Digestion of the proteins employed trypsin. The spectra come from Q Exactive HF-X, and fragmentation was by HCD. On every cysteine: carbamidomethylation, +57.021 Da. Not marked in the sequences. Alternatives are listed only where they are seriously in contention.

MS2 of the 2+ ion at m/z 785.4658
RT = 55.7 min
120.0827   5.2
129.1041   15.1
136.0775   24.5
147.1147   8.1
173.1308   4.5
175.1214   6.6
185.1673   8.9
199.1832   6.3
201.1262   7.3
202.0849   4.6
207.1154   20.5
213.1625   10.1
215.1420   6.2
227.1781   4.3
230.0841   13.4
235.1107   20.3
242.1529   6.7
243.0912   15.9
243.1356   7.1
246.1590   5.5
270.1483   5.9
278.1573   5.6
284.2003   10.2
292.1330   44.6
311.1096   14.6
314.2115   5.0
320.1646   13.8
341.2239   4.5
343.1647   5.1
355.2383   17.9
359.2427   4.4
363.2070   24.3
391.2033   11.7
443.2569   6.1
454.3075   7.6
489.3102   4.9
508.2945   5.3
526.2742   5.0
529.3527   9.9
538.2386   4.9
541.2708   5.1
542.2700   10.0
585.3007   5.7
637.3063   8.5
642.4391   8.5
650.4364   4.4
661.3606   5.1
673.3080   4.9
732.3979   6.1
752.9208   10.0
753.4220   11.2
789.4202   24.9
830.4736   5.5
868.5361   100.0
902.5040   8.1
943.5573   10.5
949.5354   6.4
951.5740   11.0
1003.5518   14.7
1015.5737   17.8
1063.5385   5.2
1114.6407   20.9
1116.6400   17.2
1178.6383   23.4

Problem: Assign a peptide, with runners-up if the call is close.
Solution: LVAAVLTIGAGDLQTK (fairly high)

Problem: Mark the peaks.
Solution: y1-H2O = 129.1041, y1 = 147.1147, a2 = 185.1673, b2 = 213.1625, b3 = 284.2003, b4 = 355.2383, b5 = 454.3075, y4 = 489.3102, b7-H2O = 650.4364, y6 = 661.3606, y7 = 732.3979, y8 = 789.4202, y9 = 902.5040, y10 = 1003.5518, y11 = 1116.6400

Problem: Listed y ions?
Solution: y1, y4, y6, y7, y8, y9, y10 and y11.

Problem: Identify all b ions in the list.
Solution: b2, b3, b4 and b5.

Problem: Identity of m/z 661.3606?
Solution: You are looking at y6 at m/z 661.3606, which corresponds to the last 6 residues (GDLQTK), charge 1+.